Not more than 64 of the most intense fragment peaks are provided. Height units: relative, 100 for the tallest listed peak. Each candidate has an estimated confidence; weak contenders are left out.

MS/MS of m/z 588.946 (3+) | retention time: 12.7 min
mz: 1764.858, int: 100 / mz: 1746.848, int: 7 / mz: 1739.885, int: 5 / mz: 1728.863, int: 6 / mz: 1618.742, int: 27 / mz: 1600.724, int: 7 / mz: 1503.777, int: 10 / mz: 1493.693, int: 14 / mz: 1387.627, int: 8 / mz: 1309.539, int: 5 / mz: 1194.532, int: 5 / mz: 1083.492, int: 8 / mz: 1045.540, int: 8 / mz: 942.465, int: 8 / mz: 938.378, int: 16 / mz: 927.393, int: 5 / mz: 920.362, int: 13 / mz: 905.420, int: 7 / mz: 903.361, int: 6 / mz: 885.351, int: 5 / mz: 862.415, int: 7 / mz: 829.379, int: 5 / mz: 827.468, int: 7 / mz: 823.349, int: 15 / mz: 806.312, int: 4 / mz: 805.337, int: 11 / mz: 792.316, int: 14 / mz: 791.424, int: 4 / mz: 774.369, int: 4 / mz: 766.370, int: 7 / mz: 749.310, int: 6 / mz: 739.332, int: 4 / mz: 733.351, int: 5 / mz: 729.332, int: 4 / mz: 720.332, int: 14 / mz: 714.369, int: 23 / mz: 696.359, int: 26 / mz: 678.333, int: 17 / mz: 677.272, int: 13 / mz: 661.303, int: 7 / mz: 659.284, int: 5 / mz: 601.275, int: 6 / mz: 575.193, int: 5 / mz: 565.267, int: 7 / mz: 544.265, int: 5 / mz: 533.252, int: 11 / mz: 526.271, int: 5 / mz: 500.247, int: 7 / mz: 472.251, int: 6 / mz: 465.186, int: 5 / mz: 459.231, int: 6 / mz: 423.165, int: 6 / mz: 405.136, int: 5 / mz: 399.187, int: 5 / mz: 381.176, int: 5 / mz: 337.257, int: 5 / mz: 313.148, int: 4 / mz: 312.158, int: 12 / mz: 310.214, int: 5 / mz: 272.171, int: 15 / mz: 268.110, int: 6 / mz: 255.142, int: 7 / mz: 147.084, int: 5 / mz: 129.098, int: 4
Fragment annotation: 823.349 y8 | 938.378 y9 +D | 310.214 b3 +LPV | 714.369 b7 | 827.468 b8 +L | 942.465 b9 +D | 1618.742 b16 | 661.303 y6-H2O | 749.310 y7-NH3 | 805.337 y8-H2O | 806.312 y8-NH3 | 920.362 y9-H2O | 696.359 b7-H2O | 1600.724 b16-H2O | 312.158 int PVD | 399.187 int PVDS
Best candidate: LPVDSTTLDGSKSSDDQ
Probability correct: 90%
Alternatives: nothing close
Mods: none; Chemical formula: C71H117N19O33; Calculated monoisotopic mass: 1763.8061 Da; Share of listed intensity explained: 31%; Protein match: Dyslexia-associated protein KIAA0319-like protein (KIAA0319L, Q8IZA0); Organism: Homo sapiens; Neutral mass: 1763.816 Da

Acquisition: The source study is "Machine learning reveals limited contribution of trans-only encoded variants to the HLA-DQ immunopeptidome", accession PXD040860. The sample analysed here came from Homo sapiens. Sample conditions: run type: fraction series; strain: IHW09031; material: HLA-homozygous B lymphoblastoid cells; medium: RPMI with 15% fetal bovine serum and sodium pyruvate; extract: HLA-DQ-bound peptides (SPVL3 antibody affinity eluate); fraction: RP-HPLC fraction 17. Prep note: protease digestion skipped. Run on TripleTOF 5600.